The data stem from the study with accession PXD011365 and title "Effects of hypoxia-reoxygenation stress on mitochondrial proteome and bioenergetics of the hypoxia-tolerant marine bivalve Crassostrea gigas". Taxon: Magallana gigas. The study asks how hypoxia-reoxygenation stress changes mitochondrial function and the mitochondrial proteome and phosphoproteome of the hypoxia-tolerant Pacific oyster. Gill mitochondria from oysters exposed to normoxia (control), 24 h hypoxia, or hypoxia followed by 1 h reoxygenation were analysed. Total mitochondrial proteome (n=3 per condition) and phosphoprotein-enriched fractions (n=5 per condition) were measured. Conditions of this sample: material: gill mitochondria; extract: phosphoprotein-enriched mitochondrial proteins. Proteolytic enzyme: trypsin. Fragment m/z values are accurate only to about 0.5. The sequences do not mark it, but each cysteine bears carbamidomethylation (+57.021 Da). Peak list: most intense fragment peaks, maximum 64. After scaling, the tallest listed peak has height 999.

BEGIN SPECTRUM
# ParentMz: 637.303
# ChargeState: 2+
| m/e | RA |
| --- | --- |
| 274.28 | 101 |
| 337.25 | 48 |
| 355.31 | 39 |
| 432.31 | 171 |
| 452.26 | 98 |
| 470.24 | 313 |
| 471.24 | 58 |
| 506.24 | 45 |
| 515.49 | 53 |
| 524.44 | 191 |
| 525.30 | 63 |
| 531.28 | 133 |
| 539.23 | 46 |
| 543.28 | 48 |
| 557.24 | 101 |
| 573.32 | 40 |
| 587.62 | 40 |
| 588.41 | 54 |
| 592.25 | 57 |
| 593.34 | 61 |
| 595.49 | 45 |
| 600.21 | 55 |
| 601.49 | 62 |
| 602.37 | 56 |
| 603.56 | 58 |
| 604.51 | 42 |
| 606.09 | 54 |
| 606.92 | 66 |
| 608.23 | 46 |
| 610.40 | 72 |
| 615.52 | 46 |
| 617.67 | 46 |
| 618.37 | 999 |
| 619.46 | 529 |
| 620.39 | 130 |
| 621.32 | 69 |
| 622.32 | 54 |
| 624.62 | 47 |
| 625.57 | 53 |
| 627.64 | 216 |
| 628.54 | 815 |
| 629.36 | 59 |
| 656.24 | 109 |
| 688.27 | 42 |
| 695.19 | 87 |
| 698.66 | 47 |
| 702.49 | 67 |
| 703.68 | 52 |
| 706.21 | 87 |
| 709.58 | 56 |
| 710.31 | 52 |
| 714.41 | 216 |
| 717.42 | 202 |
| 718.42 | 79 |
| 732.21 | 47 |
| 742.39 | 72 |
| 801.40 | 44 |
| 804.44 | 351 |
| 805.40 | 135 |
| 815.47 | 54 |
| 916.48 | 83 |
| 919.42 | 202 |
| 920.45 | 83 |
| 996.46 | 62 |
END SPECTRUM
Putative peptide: (-17.03)-QDKDSVSVQER (99%)
PTMs: cyclisation to pyroglutamate on the N-terminus | Molecular formula: C51H84N16O22 | Calculated monoisotopic mass: 1272.5946 Da | Explained intensity: 62% | Observed mass: 1272.591 Da
Fragment assignments:
432.31  y3+
531.28  y4+
618.37  y5+
717.42  y6+
804.44  y7+
919.42  y8+
524.44  y9++
355.31  b3+
470.24  b4+
557.24  b5+
656.24  b6+
337.25  b3-H2O+
452.26  b4-H2O+
539.23  b5-H2O+
628.54  p-H2O++
471.24  b4+ isotope
619.46  y5+ isotope
718.42  y6+ isotope
805.40  y7+ isotope
920.45  y8+ isotope